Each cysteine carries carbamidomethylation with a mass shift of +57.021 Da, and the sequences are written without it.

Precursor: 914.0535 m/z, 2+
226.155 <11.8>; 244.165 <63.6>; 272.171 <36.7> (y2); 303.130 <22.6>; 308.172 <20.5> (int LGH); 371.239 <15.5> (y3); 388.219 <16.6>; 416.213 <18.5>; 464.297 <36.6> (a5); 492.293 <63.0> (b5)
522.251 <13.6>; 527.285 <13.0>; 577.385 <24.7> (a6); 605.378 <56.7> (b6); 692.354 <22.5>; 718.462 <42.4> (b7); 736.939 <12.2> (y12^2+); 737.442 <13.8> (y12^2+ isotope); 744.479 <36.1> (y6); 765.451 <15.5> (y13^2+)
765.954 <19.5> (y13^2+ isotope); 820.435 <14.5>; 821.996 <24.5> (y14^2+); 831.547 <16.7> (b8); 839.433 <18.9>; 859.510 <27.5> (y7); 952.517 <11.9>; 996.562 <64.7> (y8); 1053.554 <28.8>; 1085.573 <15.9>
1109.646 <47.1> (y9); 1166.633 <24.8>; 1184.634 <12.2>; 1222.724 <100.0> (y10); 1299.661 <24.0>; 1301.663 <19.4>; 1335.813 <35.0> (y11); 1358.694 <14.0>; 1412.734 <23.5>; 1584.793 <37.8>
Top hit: ALLGHILLHDFLLVPR
Match probability: 0.99
Lower-ranked matches: none
Calculated mass: 1826.0931 Da; Mass error: -0.3 ppm; Measured neutral mass: 1826.092 Da; Stretches of unproven order: A1-L2, F11-L13, P15-R16

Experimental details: The sample was sourced from Homo sapiens. Fragmentation method: HCD.